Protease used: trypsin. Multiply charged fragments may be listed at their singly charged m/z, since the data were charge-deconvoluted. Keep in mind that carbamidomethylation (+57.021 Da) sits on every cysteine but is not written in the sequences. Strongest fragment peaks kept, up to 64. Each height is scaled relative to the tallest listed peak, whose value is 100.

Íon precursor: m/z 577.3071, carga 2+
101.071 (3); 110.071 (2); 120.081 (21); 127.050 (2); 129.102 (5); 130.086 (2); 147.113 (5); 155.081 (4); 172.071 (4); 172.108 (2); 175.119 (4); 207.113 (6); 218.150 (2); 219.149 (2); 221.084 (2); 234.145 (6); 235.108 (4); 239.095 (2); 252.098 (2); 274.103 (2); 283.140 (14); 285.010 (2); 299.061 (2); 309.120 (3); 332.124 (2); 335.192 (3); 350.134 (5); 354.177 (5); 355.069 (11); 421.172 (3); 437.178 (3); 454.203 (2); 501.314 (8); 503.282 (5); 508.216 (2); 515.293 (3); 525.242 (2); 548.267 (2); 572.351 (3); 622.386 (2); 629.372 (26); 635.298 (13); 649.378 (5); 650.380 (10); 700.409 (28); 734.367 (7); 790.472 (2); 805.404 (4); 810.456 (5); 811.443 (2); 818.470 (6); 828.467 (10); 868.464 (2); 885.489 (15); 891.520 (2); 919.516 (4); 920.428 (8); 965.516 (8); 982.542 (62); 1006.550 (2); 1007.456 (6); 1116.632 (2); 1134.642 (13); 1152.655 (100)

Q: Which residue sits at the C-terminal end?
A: R, that is, arginine.

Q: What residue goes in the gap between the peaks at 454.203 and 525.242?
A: That is a gap of 71.039, so it matches alanine (A) (residue mass 71.037).

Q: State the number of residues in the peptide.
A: Residue count: 13.

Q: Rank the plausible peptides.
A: GNPGQAGAGAVVR
Assignment confidence: 0.99
Next best: -

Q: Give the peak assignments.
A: 175.119 = y1+ +R; 501.314 = y5+; 572.351 = y6+ +A; 629.372 = y7+ +G; 700.409 = y8+ +A; 828.467 = y9+ +Q; 885.489 = y10+ +G; 982.542 = y11+ +P; 172.071 = b2+ +GN; 454.203 = b5+ +PGQ; 525.242 = b6+ +A; 811.443 = y9-NH3+; 868.464 = y10-NH3+; 965.516 = y11-NH3+; 252.098 = b3-NH3+; 309.120 = b4-NH3+; 437.178 = b5-NH3+; 508.216 = b6-NH3+; 283.140 = int PGQ; 354.177 = int PGQA; 101.071 = Imm-Q

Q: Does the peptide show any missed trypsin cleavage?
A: Count: 0.

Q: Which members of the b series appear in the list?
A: b2, b5 and b6.